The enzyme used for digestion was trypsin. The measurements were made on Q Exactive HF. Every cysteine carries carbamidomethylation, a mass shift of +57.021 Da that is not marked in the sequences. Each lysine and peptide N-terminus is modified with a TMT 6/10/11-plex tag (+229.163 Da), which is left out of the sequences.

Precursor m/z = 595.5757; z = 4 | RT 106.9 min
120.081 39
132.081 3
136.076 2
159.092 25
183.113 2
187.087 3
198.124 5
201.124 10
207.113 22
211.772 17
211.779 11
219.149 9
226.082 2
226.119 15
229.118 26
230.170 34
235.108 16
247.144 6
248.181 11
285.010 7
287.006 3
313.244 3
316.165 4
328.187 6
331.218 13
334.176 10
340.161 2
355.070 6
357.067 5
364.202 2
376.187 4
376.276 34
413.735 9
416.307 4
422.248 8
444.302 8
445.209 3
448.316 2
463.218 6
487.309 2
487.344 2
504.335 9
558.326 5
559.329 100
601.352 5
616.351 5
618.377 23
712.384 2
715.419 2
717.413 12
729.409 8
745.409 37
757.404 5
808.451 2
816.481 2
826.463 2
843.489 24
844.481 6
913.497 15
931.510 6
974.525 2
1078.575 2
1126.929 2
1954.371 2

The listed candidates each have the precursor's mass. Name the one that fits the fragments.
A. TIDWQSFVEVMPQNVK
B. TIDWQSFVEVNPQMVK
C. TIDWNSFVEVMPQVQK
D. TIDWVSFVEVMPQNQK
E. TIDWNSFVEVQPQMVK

Answer: D, TIDWVSFVEVMPQNQK. Tally of matched b and y ions: 5 for A, 5 for B, 7 for C, 13 for D and 6 for E.

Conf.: 99%
Fragment annotation:
559.329	b3
120.081	imm(F)
745.409	b4
376.276	y1
230.170	intact tag
229.118	ID internal
159.092	imm(W)
843.489	y5
618.377	y3
207.113	SF-CO internal
235.108	SF internal
913.497	b6-H2O
226.119	PQ internal
331.218	b1
717.413	a4
201.124	ID-CO internal
334.176	VSF internal
504.335	y2
413.735	y5-NH3^2+
219.149	FV-CO internal
422.248	y5^2+
444.302	b2
729.409	y4-NH3
931.510	b6
328.187	VEV internal
844.481	b5
463.218	SFVE internal
247.144	FV internal
601.352	y3-NH3
198.124	PQ-CO internal
416.307	a2
316.165	VSF-H2O internal
376.187	FVE internal
340.161	PQN internal
487.309	y2-NH3
816.481	a5
1078.575	b7
826.463	b5-H2O
974.525	y6